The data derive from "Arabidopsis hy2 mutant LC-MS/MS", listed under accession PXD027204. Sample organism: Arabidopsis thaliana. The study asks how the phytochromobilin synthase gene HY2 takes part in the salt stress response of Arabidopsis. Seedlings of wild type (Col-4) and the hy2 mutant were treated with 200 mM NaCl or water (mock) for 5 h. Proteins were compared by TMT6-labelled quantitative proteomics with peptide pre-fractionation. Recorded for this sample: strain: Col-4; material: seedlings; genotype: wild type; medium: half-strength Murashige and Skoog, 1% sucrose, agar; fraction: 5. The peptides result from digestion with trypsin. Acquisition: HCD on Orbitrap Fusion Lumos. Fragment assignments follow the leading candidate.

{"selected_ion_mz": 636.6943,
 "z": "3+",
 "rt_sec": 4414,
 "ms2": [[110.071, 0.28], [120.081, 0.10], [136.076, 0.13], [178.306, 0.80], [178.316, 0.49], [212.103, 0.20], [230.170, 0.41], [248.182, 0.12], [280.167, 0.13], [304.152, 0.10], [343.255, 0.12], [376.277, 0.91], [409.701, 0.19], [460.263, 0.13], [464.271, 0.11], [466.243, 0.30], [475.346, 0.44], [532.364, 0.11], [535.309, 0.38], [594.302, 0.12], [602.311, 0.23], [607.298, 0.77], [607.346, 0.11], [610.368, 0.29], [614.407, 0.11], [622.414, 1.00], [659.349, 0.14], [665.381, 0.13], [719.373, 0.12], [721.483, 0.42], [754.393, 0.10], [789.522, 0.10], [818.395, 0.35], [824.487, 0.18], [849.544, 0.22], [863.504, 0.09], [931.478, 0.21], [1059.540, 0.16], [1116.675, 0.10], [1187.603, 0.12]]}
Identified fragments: 376.277 is y(1); 475.346 is y(2); 622.414 is y(3); 721.483 is y(4); 849.544 is y(5); 460.263 is b(2); 607.298 is b(3); 818.395 is b(5); 931.478 is b(6); 1059.540 is b(7); 1187.603 is b(8); 754.393 is b(5)-CH4SO; 212.103 is internal-PN; 120.081 is Imm-F; 230.170 is intact tag
Candidate: (+229.16)-ETM(+15.99)PNIQQVFVK(+229.16) - confident, 99%
Modifications: a TMT 6/10/11-plex tag on the N-terminus, oxidation on M3 and a TMT 6/10/11-plex tag on K12
Formula: C80[13C]8H144N18[15N]2O24S
Calculated mass: 1907.0592 Da
Error: +1.0 ppm
Explained intensity: 53%
Backbone bonds with an ion: 9 of 11
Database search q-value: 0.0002
Order not shown by the fragments: E1-T2, P4-N5